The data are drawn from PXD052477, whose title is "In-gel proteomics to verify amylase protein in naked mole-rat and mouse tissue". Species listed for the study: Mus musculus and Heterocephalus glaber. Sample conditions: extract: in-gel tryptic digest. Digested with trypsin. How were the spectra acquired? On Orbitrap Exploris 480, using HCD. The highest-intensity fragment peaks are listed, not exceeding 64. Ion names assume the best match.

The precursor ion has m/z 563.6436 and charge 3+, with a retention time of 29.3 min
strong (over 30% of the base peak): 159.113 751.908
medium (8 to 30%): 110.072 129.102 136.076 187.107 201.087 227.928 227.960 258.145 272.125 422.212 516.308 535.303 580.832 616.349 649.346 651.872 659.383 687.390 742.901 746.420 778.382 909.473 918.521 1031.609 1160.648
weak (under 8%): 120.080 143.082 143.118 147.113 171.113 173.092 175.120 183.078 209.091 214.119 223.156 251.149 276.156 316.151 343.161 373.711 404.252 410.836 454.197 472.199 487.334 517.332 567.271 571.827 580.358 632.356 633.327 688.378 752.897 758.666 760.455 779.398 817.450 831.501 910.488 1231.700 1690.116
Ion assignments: y1 +K at 147.113 | y2 +E at 276.156 | y3 +K at 404.252 | y4 +L at 517.332 | y5 +D at 632.356 | y6 +K at 760.455 | y7 +A at 831.501 | y8 +S at 918.521 | y9 +L at 1031.609 | y9^2+ at 516.308 | y10 +E at 1160.648 | y10^2+ at 580.832 | y11 +A at 1231.700 | y11^2+ at 616.349 | y12^2+ +A at 651.872 | y13^2+ +A at 687.390 | y14^2+ +E at 751.908 | b2 +SV at 187.107 | b3 +E at 316.151 | y1-18 at 129.102 | y2-18 at 258.145 | y10-18^2+ at 571.827 | y14-18^2+ at 742.901 | a2 at 159.113 | internal AA at 143.082 | internal EA-28 at 173.092 | internal EA-18 at 183.078 | internal EA at 201.087 | internal AAA at 214.119 | internal EAA at 272.125 | internal EAAA at 343.161
What it could be:
1. SVEAAAELSAKDLKEK, confident
PTMs: none
Molecular formula: C72H125N19O27
Precursor mass error: +5.8 ppm
Intensity explained: 60%
Cleavages seen: 14 of 15
Probable co-eluting peptide: HIGNLNEYSGDLKAR (3+, m/z 562.96): y1 at 175.120 | b2 at 251.149 | b4 at 422.212 | y4 at 487.334 | b5 at 535.303 | b6 at 649.346 | y6 at 659.383 | y7 at 746.420 | b7 at 778.382